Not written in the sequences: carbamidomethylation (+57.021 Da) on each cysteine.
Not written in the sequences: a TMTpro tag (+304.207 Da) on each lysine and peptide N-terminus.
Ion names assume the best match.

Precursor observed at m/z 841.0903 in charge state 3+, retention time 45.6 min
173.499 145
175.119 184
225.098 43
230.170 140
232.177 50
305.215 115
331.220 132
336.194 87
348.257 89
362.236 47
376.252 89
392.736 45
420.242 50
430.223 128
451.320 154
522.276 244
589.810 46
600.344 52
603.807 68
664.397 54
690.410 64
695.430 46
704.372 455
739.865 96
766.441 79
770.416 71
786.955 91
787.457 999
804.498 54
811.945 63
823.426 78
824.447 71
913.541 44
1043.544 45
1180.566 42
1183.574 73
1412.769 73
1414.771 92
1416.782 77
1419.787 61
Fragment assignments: y1 at 175.119; intact tag at 305.215; y2 at 331.220; b4++ at 336.194; a1 at 348.257; b1 at 376.252; b5++ at 392.736; y7++ at 430.223; b8++ at 522.276; b3 at 600.344; b9++ at 603.807; y12++ at 739.865; b8 at 1043.544
Match: AHSALSGDYVIEDVQGEDRR - 0.90
Bonds covered: 9 of 19
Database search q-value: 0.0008
From protein: eEF1A lysine and N-terminal methyltransferase (Mettl13, A0A8I5ZV13)
Location: 390-409
Stretches of unproven order: H2-S3, S6-D8, V10-D13, V14-D18

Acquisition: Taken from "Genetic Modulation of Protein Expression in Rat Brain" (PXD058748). The sample comes from Rattus norvegicus. Experimental condition: material: whole brain. Proteins were cut into peptides with trypsin. Fragmentation by HCD; spectra measured on Orbitrap Fusion.